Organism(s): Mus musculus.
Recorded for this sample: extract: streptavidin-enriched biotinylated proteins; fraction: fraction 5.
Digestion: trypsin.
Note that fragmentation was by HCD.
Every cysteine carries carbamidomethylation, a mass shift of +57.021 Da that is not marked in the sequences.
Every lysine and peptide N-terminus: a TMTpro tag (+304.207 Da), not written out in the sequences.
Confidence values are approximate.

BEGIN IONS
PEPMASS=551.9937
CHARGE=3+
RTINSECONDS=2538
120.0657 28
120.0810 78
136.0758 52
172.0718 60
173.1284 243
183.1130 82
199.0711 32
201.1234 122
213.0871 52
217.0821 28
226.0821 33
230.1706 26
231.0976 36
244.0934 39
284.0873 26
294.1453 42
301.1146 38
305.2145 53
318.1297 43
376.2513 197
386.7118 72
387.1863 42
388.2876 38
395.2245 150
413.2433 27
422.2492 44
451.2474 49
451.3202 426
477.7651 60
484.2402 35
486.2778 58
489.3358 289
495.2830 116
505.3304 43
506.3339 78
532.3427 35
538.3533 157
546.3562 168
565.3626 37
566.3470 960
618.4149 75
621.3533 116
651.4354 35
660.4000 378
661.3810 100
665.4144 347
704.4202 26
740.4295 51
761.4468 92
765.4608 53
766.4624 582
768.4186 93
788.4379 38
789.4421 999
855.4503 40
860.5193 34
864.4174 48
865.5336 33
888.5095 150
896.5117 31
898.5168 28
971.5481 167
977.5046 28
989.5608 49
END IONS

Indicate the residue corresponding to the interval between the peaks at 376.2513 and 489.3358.
Difference 113.0845, in line with leucine or isoleucine (L/I) (residue mass 113.0841).

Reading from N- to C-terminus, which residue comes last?
Lysine, symbol K.

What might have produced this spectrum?
* AIGNEVTVDK: high

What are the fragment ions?
451.3202 (y1 +K) | 566.3470 (y2 +D) | 665.4144 (y3 +V) | 766.4624 (y4 +T) | 865.5336 (y5 +V) | 376.2513 (b1 +A) | 489.3358 (b2 +I) | 546.3562 (b3 +G) | 660.4000 (b4 +N) | 789.4421 (b5 +E) | 888.5095 (b6 +V) | 989.5608 (b7 +T) | 971.5481 (b7-H2O) | 761.4468 (a5) | 860.5193 (a6) | 172.0718 (internal GN) | 173.1284 (internal VT-CO) | 183.1130 (internal VT-H2O) | 201.1234 (internal VT) | 226.0821 (internal NE-H2O) | 244.0934 (internal NE) | 301.1146 (internal GNE) | 305.2145 (intact tag)

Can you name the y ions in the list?
y1, y2, y3, y4 and y5.

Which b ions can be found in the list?
b1, b2, b3, b4, b5, b6 and b7.

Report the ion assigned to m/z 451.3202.
You are looking at y1 at m/z 451.3202, which corresponds to the last residue (K), charge 1+.

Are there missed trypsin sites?
No site was missed.